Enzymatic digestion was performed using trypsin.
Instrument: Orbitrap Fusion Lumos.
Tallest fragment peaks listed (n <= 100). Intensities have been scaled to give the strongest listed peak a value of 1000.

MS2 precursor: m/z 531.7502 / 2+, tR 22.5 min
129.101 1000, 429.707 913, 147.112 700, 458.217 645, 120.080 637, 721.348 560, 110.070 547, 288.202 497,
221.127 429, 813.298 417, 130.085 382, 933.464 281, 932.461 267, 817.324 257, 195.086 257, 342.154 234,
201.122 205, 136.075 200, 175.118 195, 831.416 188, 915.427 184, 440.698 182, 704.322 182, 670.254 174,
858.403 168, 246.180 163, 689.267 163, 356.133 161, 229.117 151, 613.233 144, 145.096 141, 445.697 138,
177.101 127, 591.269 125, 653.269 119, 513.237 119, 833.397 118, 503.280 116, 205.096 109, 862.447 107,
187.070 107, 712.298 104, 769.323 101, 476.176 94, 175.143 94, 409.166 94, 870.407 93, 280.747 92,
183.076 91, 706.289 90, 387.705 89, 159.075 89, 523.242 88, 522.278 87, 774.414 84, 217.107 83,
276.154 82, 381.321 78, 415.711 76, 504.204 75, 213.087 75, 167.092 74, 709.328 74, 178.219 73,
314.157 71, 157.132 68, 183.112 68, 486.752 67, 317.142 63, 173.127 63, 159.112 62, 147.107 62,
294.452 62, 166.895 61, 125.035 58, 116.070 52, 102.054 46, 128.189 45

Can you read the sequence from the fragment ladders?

From precursor m/z 531.7502 and charge 2+, the neutral mass comes to 1061.486 Da.

y-ion series, C-terminus onward, starting at 19.018 (water plus a proton):
y1 147.112: +128.094 = K
y2 246.180: +99.068 = V
y4 503.280: +257.100 = a gap that may be A + W, or C(+57.02) + P, or E + Q (this step gives no order)
y 721.348: +218.068 = a gap that may be A + M(+15.99), or M + S (this step gives no order)
y 858.403: +137.055 = H
y 915.427: +57.024 = G
How far from the last y ion to MH+? 147.07 = F

Starting from a proton (1.007), the b series reads from the N-terminus:
b2 205.096: +204.089 = a gap that may be F + G (this step gives no order)
b3 342.154: +137.058 = H
b 689.267: +347.113 = residues not identified by this step
b 817.324: +128.057 = Q
The gap from the last b ion to the whole peptide (MH+, less water) is 227.16, which corresponds to a gap that may be K + V (this step gives no order)

The complement of y 503.280 lies 129.05 from b 689.267: E

Reading, N- to C-terminus: FGH(218.068 Da)EQVK (unresolved stretches are given as masses).

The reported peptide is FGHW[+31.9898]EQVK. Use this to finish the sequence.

Gap 218.068 -> W[+31.9898] (218.069)
The peptide's calculated mass is 1061.493 Da.

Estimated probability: 0.90
Peak assignments:
* 102.054 = imm E
* 110.070 = imm H
* 120.080 = imm F
* 129.101 = y_1-H2O
* 130.085 = y_1-NH3
* 147.112 = y_1
* 167.092 = int(GH-CO)
* 177.101 = a_2
* 195.086 = int(GH)
* 205.096 = b_2
* 246.180 = y_2
* 314.157 = a_3
* 342.154 = b_3
* 356.133 = int(HW[+31.9898])
* 409.166 = b_6++
* 429.707 = y_6++
* 458.217 = y_7++
* 476.176 = int(W[+31.9898]EQ)
* 503.280 = y_4
* 523.242 = precursor-NH3++
* 613.233 = int(HW[+31.9898]EQ)
* 689.267 = b_5
* 704.322 = y_5-NH3
* 721.348 = y_5
* 817.324 = b_6
* 858.403 = y_6
* 915.427 = y_7